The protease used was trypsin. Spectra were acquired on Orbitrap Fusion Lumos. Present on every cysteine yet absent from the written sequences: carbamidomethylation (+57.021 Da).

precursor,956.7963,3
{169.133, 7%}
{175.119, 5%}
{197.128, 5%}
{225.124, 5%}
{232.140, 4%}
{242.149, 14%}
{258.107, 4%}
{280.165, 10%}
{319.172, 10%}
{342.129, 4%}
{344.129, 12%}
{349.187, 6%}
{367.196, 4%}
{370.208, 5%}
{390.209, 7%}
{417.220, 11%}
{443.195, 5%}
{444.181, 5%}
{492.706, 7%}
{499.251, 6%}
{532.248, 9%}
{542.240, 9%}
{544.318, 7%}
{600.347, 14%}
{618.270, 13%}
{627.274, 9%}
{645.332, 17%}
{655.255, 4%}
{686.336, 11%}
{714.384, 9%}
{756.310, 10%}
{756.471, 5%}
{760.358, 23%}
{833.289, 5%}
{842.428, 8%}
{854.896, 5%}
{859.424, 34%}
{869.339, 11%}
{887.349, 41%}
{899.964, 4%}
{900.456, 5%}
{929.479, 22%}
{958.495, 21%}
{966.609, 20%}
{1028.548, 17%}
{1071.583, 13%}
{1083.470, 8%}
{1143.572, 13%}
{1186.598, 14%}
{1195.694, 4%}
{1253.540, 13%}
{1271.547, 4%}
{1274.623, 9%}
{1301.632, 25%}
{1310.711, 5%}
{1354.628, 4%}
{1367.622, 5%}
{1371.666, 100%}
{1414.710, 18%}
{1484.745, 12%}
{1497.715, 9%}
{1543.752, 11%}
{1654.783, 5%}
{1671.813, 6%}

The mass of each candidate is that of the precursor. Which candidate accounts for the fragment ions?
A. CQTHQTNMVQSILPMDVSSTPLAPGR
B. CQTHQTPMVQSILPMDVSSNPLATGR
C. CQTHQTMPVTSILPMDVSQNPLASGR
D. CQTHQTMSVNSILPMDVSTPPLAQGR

Answer: C
How many b and y ions match? 4 for A, 7 for B, 22 for C and 7 for D.

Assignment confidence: firm
Matched peaks: y13 = 1371.666, b7 = 887.349, y9 = 929.479, y10 = 1028.548, y6 = 600.347, b11-H2O = 1253.540, y11 = 1143.572, y14 = 1484.745, int(PMD) = 344.129, y13^2+ = 686.336, b7-H2O = 869.339, b6 = 756.310, y3 = 319.172, y7 = 714.384, b9^2+ = 542.240, y12 = 1274.623, b11-H2O^2+ = 627.274, b13 = 1497.715, b9 = 1083.470, int(PV-CO) = 169.133, b8^2+ = 492.706, y4 = 390.209, y7-NH3^2+ = 349.187, int(PV) = 197.128, b7^2+ = 444.181, b15-NH3^2+ = 854.896, int(PMDV) = 443.195, y1 = 175.119, b5 = 655.255, y2 = 232.140, y13-NH3 = 1354.628, b11 = 1271.547